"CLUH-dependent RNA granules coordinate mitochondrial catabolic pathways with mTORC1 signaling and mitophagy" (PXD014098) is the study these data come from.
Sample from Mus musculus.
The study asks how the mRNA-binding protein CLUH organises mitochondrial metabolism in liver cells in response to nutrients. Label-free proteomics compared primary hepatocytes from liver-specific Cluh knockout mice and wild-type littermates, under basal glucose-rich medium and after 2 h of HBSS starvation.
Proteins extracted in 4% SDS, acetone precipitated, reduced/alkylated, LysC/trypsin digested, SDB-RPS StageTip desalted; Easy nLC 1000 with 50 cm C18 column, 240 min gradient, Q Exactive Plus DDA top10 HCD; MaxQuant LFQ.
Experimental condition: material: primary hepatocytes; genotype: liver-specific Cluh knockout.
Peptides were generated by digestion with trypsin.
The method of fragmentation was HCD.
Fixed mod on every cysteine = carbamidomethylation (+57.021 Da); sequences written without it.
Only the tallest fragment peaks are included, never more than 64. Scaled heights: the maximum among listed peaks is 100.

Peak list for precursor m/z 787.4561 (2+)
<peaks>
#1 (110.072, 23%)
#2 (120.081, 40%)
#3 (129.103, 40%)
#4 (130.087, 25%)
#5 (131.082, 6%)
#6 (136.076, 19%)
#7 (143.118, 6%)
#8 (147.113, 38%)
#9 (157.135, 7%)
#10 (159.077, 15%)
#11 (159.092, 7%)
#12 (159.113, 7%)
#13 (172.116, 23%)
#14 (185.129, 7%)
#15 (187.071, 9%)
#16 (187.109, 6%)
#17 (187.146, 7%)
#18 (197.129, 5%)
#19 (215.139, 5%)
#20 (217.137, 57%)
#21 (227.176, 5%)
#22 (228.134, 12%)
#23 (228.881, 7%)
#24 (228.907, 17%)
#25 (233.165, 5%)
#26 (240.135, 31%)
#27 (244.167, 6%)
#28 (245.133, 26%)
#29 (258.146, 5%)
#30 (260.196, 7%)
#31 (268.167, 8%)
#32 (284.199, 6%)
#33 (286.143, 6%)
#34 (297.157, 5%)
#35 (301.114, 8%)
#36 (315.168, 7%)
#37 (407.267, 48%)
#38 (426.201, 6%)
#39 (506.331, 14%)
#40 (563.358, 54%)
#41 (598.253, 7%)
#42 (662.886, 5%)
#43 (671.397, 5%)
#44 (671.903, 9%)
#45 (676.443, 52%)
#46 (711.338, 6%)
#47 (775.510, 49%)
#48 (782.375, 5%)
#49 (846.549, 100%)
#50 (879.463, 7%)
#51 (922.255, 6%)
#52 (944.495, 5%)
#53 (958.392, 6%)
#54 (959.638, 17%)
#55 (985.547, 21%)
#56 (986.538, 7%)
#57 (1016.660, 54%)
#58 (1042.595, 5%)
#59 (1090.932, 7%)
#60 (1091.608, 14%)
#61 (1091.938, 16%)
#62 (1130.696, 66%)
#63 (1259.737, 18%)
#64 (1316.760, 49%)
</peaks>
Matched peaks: 147.113 is y1 | 260.196 is y2 | 407.267 is y3 | 506.331 is y4 | 563.358 is y5 | 676.443 is y6 | 775.510 is y7 | 846.549 is y8 | 959.638 is y9 | 1016.660 is y10 | 1130.696 is y11 | 1259.737 is y12 | 1316.760 is y13 | 159.077 is b2 | 258.146 is b3 | 315.168 is b4 | 129.103 is y1-H2O | 130.087 is y1-NH3 | 240.135 is b3-H2O | 297.157 is b4-H2O | 426.201 is b5-H2O | 598.253 is b7-NH3 | 711.338 is b8-NH3 | 782.375 is b9-NH3 | 131.082 is a2 | 157.135 is internal-LA-CO | 159.113 is internal-SV-CO | 185.129 is internal-LA | 187.071 is internal-GE | 187.109 is internal-SV | 284.199 is internal-LAV | 286.143 is internal-VGE | 301.114 is internal-GEN | 120.081 is imm. F
Hits:
- ASVGENGLAVIGVFLK (highly likely, 90%)
Modified residues: none | Molecular formula: C72H120N18O21 | Intensity explained: 70% | Protein match: Carbonic anhydrase 5A, mitochondrial (Ca5a, P23589) | Protein positions: 164-179 | Protein's organism: Mus musculus | Neutral mass: 1572.898 Da